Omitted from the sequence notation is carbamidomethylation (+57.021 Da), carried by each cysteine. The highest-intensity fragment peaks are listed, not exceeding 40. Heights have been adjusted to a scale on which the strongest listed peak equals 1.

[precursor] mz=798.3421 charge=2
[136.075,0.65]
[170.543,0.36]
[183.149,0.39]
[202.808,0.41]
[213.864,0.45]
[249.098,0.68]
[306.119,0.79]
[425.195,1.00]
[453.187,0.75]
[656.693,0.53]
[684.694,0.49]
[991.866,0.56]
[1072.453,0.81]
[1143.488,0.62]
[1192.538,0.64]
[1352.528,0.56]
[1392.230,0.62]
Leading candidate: (-17.03)-QHGFASFSDYYYK
Certainty: 90%
Modified residues: cyclisation to pyroglutamate on the N-terminus; Theoretical neutral mass: 1594.6729 Da; Mass error: -2.0 ppm; Backbone bonds with an ion: 4 of 12; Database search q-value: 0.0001; Precursor neutral mass: 1594.670 Da; Order taken from the database: Q1-H2, S6-K13
Peak labels: 1072.45 = y8, 1143.49 = y9, 249.10 = b2, 306.12 = b3, 453.19 = b4, 425.20 = a4, 136.08 = imm(Y)

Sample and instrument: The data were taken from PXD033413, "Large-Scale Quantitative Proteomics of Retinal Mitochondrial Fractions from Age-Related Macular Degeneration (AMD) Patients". The sample was taken from Homo sapiens. Recorded for this sample: material: retinal pigment epithelium, organelle-enriched fraction; clinical group: early AMD (Minnesota Grading System stage 2). Proteolysis: trypsin. Note that the instrument was Orbitrap Fusion Lumos.